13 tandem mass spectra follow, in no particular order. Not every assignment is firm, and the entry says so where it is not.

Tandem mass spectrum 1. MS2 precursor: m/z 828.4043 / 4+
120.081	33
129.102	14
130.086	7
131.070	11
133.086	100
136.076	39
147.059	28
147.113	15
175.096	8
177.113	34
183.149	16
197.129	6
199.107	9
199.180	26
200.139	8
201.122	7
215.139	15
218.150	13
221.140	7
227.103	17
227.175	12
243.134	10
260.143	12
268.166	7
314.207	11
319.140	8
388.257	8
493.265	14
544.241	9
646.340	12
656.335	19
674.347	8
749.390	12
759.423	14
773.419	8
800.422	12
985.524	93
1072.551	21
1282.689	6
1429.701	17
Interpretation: ELGFNLVGYGC[+71.0371]TTC[+71.0371]IGNSGPLSPEIEEAVAK
Reliability: 0.90
From protein: Aconitate hydratase A (citB, P09339)
Species: Bacillus subtilis
Annotated peaks:
120.081	33	Imm-F
129.102	14	y1-H2O
130.086	7	y1-NH3
131.070	11	unassigned
133.086	100	unassigned
136.076	39	Imm-Y
147.059	28	unassigned
147.113	15	y1
175.096	8	unassigned
177.113	34	unassigned
183.149	16	unassigned
197.129	6	unassigned
199.107	9	int. PE-CO
199.180	26	unassigned
200.139	8	y2-H2O
201.122	7	y2-NH3
215.139	15	a2
218.150	13	y2
221.140	7	unassigned
227.103	17	int. PE
227.175	12	unassigned
243.134	10	b2
260.143	12	unassigned
268.166	7	int. GPL
314.207	11	unassigned
319.140	8	int. GFN
388.257	8	y4
493.265	14	y9^2
544.241	9	b5-NH3
646.340	12	y6
656.335	19	b6-H2O
674.347	8	b6
749.390	12	unassigned
759.423	14	y7
773.419	8	b7
800.422	12	unassigned
985.524	93	y9
1072.551	21	y10
1282.689	6	y12
1429.701	17	unassigned

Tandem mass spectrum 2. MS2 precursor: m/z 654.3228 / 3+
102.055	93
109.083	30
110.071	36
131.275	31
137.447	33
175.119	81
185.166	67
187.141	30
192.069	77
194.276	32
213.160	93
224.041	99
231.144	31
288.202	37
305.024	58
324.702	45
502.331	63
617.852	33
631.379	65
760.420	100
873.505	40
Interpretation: VLEMDGANEELEETILR
Reliability: 0.90
From protein: TPR repeat-containing protein YpiA (ypiA, P54389)
Species: Bacillus subtilis
Stretches of unproven order: V1-L2, E3-E10, T14-I15
Annotated peaks:
102.055	93	Imm-E
109.083	30	unassigned
110.071	36	unassigned
131.275	31	unassigned
137.447	33	unassigned
175.119	81	y1
185.166	67	a2
187.141	30	unassigned
192.069	77	unassigned
194.276	32	unassigned
213.160	93	b2
224.041	99	unassigned
231.144	31	unassigned
288.202	37	y2
305.024	58	unassigned
324.702	45	unassigned
502.331	63	y4
617.852	33	unassigned
631.379	65	y5
760.420	100	y6
873.505	40	y7

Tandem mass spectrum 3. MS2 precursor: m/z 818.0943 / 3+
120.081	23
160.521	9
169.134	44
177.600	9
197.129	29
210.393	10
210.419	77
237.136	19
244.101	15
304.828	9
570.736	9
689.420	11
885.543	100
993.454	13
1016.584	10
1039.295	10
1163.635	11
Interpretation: VHTPHGSFETPVFMPVGTLATVK
Reliability: 0.60
Runners-up: something else, probability 0.40
Annotated peaks:
120.081	23	Imm-F
160.521	9	unassigned
169.134	44	int. PV-CO
177.600	9	unassigned
197.129	29	int. PV
210.393	10	unassigned
210.419	77	unassigned
237.136	19	b2
244.101	15	unassigned
304.828	9	unassigned
570.736	9	unassigned
689.420	11	y7
885.543	100	y9
993.454	13	unassigned
1016.584	10	y10
1039.295	10	unassigned
1163.635	11	unassigned

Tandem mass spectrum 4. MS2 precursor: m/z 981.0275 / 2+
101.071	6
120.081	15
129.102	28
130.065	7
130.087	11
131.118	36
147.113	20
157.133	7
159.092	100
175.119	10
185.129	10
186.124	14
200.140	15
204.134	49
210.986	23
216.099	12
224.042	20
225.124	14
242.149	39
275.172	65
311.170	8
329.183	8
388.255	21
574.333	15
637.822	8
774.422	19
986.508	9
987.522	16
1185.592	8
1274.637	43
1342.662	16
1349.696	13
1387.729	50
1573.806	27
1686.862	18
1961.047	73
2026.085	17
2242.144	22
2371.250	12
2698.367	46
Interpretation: ALFGVDRLDTGEIWIAGK
Reliability: 0.90
From protein: Ribose import ATP-binding protein RbsA (rbsA, P36947)
Species: Bacillus subtilis
Stretches of unproven order: A1-L2, F3-D9, T10-E12
Annotated peaks:
101.071	6	unassigned
120.081	15	Imm-F
129.102	28	y1-H2O
130.065	7	unassigned
130.087	11	y1-NH3
131.118	36	unassigned
147.113	20	y1
157.133	7	a2
159.092	100	Imm-W
175.119	10	unassigned
185.129	10	b2
186.124	14	y2-H2O
200.140	15	unassigned
204.134	49	y2
210.986	23	unassigned
216.099	12	unassigned
224.042	20	unassigned
225.124	14	unassigned
242.149	39	int. IAG
275.172	65	y3
311.170	8	unassigned
329.183	8	unassigned
388.255	21	y4
574.333	15	y5
637.822	8	b12^2
774.422	19	unassigned
986.508	9	unassigned
987.522	16	b9
1185.592	8	unassigned
1274.637	43	b12
1342.662	16	unassigned
1349.696	13	unassigned
1387.729	50	b13
1573.806	27	b14
1686.862	18	b15
1961.047	73	p
2026.085	17	unassigned
2242.144	22	unassigned
2371.250	12	unassigned
2698.367	46	unassigned

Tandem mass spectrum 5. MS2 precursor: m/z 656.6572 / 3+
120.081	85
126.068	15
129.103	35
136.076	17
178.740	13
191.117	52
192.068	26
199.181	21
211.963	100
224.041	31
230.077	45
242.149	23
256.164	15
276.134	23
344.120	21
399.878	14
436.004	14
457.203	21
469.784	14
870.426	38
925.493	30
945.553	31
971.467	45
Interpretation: DNNIGEIQITSFSETTAK
Reliability: 0.90
From protein: Carboxy-terminal processing protease CtpA (ctpA, O34666)
Species: Bacillus subtilis
Stretches of unproven order: D1-N2, G5-I9, S11-K18
Annotated peaks:
120.081	85	Imm-F
126.068	15	unassigned
129.103	35	y1-H2O
136.076	17	unassigned
178.740	13	unassigned
191.117	52	unassigned
192.068	26	unassigned
199.181	21	unassigned
211.963	100	unassigned
224.041	31	unassigned
230.077	45	b2
242.149	23	unassigned
256.164	15	unassigned
276.134	23	unassigned
344.120	21	b3
399.878	14	unassigned
436.004	14	unassigned
457.203	21	b4
469.784	14	unassigned
870.426	38	y8
925.493	30	unassigned
945.553	31	unassigned
971.467	45	y9

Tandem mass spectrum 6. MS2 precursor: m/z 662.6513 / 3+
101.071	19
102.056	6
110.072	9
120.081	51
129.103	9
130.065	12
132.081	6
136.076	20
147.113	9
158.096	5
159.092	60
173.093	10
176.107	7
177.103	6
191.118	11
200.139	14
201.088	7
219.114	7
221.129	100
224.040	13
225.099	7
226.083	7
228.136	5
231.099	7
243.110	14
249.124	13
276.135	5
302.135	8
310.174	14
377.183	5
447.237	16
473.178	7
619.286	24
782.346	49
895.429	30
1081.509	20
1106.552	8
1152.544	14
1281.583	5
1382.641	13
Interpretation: TFQNITEAWLYGDHYK
Reliability: 0.99
From protein: Uronate isomerase (uxaC, O34808)
Species: Bacillus subtilis
Stretches of unproven order: T1-F2, N4-I5, G12-D13
Annotated peaks:
101.071	19	Imm-Q
102.056	6	Imm-E
110.072	9	Imm-H
120.081	51	Imm-F
129.103	9	y1-H2O
130.065	12	unassigned
132.081	6	unassigned
136.076	20	Imm-Y
147.113	9	y1
158.096	5	unassigned
159.092	60	Imm-W
173.093	10	int. EA-CO
176.107	7	unassigned
177.103	6	unassigned
191.118	11	unassigned
200.139	14	int. NI-CO
201.088	7	int. EA
219.114	7	unassigned
221.129	100	a2
224.040	13	unassigned
225.099	7	unassigned
226.083	7	unassigned
228.136	5	int. NI
231.099	7	int. TE
243.110	14	int. QN
249.124	13	b2
276.135	5	int. FQ
302.135	8	int. TEA
310.174	14	y2
377.183	5	b3
447.237	16	y3
473.178	7	int. YGDH
619.286	24	y5
782.346	49	y6
895.429	30	y7
1081.509	20	y8
1106.552	8	unassigned
1152.544	14	y9
1281.583	5	y10
1382.641	13	y11

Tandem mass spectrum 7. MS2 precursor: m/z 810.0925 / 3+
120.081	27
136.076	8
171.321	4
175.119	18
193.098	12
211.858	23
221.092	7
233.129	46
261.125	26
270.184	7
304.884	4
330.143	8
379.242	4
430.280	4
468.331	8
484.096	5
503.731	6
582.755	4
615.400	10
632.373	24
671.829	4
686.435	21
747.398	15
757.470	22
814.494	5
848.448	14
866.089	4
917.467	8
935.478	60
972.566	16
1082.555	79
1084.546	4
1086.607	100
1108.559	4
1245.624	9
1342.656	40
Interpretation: RVVIFAAGTGNPYFSTDTTAALR
Reliability: 0.99
From protein: Uridylate kinase (pyrH, O31749)
Species: Bacillus subtilis
Stretches of unproven order: R1-I4, T9-G10, A20-L22
Annotated peaks:
120.081	27	Imm-F
136.076	8	Imm-Y
171.321	4	unassigned
175.119	18	y1
193.098	12	unassigned
211.858	23	unassigned
221.092	7	unassigned
233.129	46	int. PY-CO
261.125	26	int. PY
270.184	7	unassigned
304.884	4	unassigned
330.143	8	int. GTGN
379.242	4	b7^2
430.280	4	y4
468.331	8	b4
484.096	5	unassigned
503.731	6	unassigned
582.755	4	unassigned
615.400	10	b5
632.373	24	y6
671.829	4	y12^2
686.435	21	b6
747.398	15	y7
757.470	22	b7
814.494	5	b8
848.448	14	y8
866.089	4	unassigned
917.467	8	y9-H2O
935.478	60	y9
972.566	16	b10
1082.555	79	y10
1084.546	4	unassigned
1086.607	100	b11
1108.559	4	unassigned
1245.624	9	y11
1342.656	40	y12

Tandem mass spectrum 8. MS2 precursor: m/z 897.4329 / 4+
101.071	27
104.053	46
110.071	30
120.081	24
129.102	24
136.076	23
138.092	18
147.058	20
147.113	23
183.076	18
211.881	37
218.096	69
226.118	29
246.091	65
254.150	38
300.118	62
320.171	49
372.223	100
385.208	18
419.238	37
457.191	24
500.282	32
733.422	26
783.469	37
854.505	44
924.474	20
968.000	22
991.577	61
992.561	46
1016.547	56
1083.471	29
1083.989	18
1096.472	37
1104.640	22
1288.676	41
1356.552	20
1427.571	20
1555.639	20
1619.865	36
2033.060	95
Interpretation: AC[+71.0371]LENVHEEMEAQPSDISAEDLIHAGLIGGPAAK
Reliability: 0.90
From protein: Ribonuclease M5 (rnmV, P37547)
Species: Bacillus subtilis
Annotated peaks:
101.071	27	Imm-Q
104.053	46	Imm-M
110.071	30	Imm-H
120.081	24	unassigned
129.102	24	y1-H2O
136.076	23	unassigned
138.092	18	unassigned
147.058	20	unassigned
147.113	23	y1
183.076	18	unassigned
211.881	37	unassigned
218.096	69	a2
226.118	29	int. QP
246.091	65	b2
254.150	38	unassigned
300.118	62	int. PSD
320.171	49	unassigned
372.223	100	unassigned
385.208	18	unassigned
419.238	37	y10-NH3^2
457.191	24	unassigned
500.282	32	y6
733.422	26	unassigned
783.469	37	y9
854.505	44	y10
924.474	20	unassigned
968.000	22	y20^2
991.577	61	y11
992.561	46	unassigned
1016.547	56	y21^2
1083.471	29	unassigned
1083.989	18	unassigned
1096.472	37	b9
1104.640	22	y12
1288.676	41	unassigned
1356.552	20	b11
1427.571	20	b12
1555.639	20	b13
1619.865	36	y17
2033.060	95	unassigned

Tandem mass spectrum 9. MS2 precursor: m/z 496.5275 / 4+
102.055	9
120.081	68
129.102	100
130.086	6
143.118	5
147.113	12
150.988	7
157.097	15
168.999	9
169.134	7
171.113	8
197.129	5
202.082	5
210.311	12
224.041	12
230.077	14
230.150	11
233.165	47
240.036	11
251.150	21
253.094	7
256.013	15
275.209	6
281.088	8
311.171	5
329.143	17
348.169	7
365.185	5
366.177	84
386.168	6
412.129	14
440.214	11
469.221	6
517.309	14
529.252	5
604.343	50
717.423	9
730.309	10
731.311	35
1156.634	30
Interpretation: LGVNDVTKPVNELSGGQKK
Reliability: 0.90
From protein: Uncharacterized ABC transporter ATP-binding protein YfmR (yfmR, O06476)
Species: Bacillus subtilis
Stretches of unproven order: L1-G2, V3-K8, P9-E12, G15-Q17
Annotated peaks:
102.055	9	Imm-E
120.081	68	unassigned
129.102	100	y1-H2O
130.086	6	y1-NH3
143.118	5	a2
147.113	12	y1
150.988	7	unassigned
157.097	15	unassigned
168.999	9	unassigned
169.134	7	unassigned
171.113	8	b2
197.129	5	unassigned
202.082	5	unassigned
210.311	12	unassigned
224.041	12	unassigned
230.077	14	unassigned
230.150	11	unassigned
233.165	47	unassigned
240.036	11	unassigned
251.150	21	unassigned
253.094	7	unassigned
256.013	15	unassigned
275.209	6	y2
281.088	8	unassigned
311.171	5	unassigned
329.143	17	unassigned
348.169	7	unassigned
365.185	5	unassigned
366.177	84	unassigned
386.168	6	unassigned
412.129	14	unassigned
440.214	11	unassigned
469.221	6	unassigned
517.309	14	y5
529.252	5	unassigned
604.343	50	y6
717.423	9	y7
730.309	10	unassigned
731.311	35	unassigned
1156.634	30	y11

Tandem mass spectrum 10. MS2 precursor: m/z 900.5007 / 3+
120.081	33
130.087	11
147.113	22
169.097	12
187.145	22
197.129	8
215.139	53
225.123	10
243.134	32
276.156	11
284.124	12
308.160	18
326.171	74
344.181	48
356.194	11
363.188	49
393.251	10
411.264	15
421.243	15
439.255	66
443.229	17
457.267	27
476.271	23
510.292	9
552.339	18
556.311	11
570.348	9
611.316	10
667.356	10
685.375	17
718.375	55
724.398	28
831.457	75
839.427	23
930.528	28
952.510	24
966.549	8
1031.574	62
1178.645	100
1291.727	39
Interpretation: ELTILDPALGTGNLLFTVLNQLSEK
Reliability: 0.99
From protein: Uncharacterized protein YtxK (ytxK, P37876)
Species: Bacillus subtilis
Stretches of unproven order: E1-L2, P7-L9, G10-L14, N20-Q21
Annotated peaks:
120.081	33	Imm-F
130.087	11	y1-NH3
147.113	22	y1
169.097	12	int. PA
187.145	22	unassigned
197.129	8	unassigned
215.139	53	a2
225.123	10	b2-H2O
243.134	32	b2
276.156	11	y2
284.124	12	int. DPA
308.160	18	unassigned
326.171	74	b3-H2O
344.181	48	b3
356.194	11	int. LNQ
363.188	49	y3
393.251	10	unassigned
411.264	15	unassigned
421.243	15	unassigned
439.255	66	b4-H2O
443.229	17	unassigned
457.267	27	b4
476.271	23	y4
510.292	9	unassigned
552.339	18	b5-H2O
556.311	11	unassigned
570.348	9	b5
611.316	10	unassigned
667.356	10	unassigned
685.375	17	b6
718.375	55	y6
724.398	28	unassigned
831.457	75	y7
839.427	23	unassigned
930.528	28	y8
952.510	24	unassigned
966.549	8	b9
1031.574	62	y9
1178.645	100	y10
1291.727	39	y11

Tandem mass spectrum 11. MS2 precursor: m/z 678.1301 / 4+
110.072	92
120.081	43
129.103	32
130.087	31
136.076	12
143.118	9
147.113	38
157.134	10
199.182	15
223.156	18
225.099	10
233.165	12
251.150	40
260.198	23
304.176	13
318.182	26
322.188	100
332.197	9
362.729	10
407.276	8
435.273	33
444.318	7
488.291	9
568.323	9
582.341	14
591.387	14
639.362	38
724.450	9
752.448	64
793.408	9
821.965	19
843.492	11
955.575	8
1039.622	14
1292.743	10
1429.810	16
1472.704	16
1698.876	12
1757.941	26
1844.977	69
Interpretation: ALHLFGLLSDGGVHSHINHLFALLK
Reliability: 0.99
From protein: 2,3-bisphosphoglycerate-independent phosphoglycerate mutase (gpmI, P39773)
Species: Bacillus subtilis
Stretches of unproven order: A1-H3, G11-V13, S15-I17, N18-L20, A22-L23
Annotated peaks:
110.072	92	Imm-H
120.081	43	Imm-F
129.103	32	y1-H2O
130.087	31	y1-NH3
136.076	12	unassigned
143.118	9	unassigned
147.113	38	y1
157.134	10	a2
199.182	15	unassigned
223.156	18	int. LH-CO
225.099	10	int. HS
233.165	12	unassigned
251.150	40	int. LH
260.198	23	y2
304.176	13	b3-H2O
318.182	26	int. LFG
322.188	100	b3
332.197	9	int. LFA
362.729	10	unassigned
407.276	8	a4
435.273	33	b4
444.318	7	y4
488.291	9	unassigned
568.323	9	unassigned
582.341	14	b5
591.387	14	y5
639.362	38	b6
724.450	9	a7
752.448	64	b7
793.408	9	unassigned
821.965	19	y15^2
843.492	11	unassigned
955.575	8	y8
1039.622	14	unassigned
1292.743	10	y11
1429.810	16	y12
1472.704	16	unassigned
1698.876	12	unassigned
1757.941	26	y16
1844.977	69	y17

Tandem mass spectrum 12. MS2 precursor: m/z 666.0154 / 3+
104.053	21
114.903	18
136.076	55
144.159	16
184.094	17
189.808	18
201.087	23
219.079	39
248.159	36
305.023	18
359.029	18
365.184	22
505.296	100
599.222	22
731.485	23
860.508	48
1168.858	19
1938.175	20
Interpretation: EAISMVYNDIELLGSITK
Reliability: 0.60
Runners-up: something else, probability 0.40
Annotated peaks:
104.053	21	Imm-M
114.903	18	unassigned
136.076	55	Imm-Y
144.159	16	unassigned
184.094	17	unassigned
189.808	18	unassigned
201.087	23	b2
219.079	39	int. SM
248.159	36	y2
305.023	18	unassigned
359.029	18	unassigned
365.184	22	unassigned
505.296	100	y5
599.222	22	unassigned
731.485	23	unassigned
860.508	48	y8
1168.858	19	unassigned
1938.175	20	unassigned

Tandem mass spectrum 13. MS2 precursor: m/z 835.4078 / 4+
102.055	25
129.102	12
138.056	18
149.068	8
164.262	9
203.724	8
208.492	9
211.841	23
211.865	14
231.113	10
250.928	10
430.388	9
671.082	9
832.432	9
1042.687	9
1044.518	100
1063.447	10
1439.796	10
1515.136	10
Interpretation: QFETFQILNEKGEVVNEAAM(+15.99)PDLTDDQLK
Reliability: 0.60
Runners-up: something else, probability 0.40
Annotated peaks:
102.055	25	Imm-E
129.102	12	y1-H2O
138.056	18	unassigned
149.068	8	unassigned
164.262	9	unassigned
203.724	8	unassigned
208.492	9	unassigned
211.841	23	unassigned
211.865	14	unassigned
231.113	10	unassigned
250.928	10	unassigned
430.388	9	unassigned
671.082	9	unassigned
832.432	9	y7
1042.687	9	unassigned
1044.518	100	y9
1063.447	10	unassigned
1439.796	10	unassigned
1515.136	10	unassigned

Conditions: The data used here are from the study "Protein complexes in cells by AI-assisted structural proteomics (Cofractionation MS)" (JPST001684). Derived from Bacillus subtilis subsp. subtilis str. 168. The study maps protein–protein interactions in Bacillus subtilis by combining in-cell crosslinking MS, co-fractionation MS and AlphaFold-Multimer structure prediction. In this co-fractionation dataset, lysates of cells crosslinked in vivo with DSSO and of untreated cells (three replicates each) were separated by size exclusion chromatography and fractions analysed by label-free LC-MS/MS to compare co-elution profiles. The proteins had been digested by trypsin. The data come from Q Exactive.